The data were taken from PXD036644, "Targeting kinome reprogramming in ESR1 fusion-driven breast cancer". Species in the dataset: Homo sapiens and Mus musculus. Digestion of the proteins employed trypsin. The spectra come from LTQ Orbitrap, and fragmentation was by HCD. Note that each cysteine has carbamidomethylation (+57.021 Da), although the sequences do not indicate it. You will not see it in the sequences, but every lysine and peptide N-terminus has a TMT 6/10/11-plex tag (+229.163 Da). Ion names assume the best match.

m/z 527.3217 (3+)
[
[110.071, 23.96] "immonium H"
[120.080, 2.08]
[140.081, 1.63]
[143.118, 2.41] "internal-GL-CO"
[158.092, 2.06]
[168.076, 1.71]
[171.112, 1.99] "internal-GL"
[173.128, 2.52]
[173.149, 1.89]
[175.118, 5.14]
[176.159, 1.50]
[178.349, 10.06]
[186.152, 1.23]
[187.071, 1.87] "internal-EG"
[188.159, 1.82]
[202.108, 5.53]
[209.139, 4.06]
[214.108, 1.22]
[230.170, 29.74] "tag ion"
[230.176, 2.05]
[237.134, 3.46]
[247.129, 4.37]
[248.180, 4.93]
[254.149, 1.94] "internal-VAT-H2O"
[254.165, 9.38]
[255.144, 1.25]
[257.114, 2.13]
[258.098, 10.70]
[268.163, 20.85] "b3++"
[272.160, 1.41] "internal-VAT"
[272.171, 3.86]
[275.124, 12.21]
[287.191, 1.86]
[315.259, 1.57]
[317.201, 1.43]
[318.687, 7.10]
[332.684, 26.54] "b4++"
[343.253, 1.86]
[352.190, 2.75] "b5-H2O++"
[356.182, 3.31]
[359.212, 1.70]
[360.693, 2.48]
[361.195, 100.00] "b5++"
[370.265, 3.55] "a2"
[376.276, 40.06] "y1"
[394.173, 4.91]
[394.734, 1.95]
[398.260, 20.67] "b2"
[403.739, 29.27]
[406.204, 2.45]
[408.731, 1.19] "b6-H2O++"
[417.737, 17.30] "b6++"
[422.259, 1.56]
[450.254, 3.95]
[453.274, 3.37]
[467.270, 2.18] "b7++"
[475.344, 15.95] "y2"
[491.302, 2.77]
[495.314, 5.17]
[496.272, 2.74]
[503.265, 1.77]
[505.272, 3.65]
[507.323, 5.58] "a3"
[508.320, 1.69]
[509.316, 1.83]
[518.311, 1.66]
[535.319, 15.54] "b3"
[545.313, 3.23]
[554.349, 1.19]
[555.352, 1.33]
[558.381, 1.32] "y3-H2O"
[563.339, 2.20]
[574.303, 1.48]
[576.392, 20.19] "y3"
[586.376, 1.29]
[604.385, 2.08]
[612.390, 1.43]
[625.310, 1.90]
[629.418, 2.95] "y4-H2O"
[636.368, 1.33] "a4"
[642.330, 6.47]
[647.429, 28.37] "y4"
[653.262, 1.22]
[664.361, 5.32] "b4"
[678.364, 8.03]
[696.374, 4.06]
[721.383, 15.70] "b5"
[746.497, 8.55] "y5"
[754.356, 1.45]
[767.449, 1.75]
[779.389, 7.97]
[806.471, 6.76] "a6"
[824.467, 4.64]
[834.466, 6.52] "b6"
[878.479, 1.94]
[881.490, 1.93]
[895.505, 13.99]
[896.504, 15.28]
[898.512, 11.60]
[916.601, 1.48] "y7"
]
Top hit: PAHEGLVATVK
Assignment confidence: 99%
PTMs: only the fixed ones
Precursor error: -4.2 ppm
Share of listed intensity explained: 60%
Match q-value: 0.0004
Organism: Homo sapiens
Precursor neutral mass: 1578.943 Da
Residues the ladder does not order: P1-A2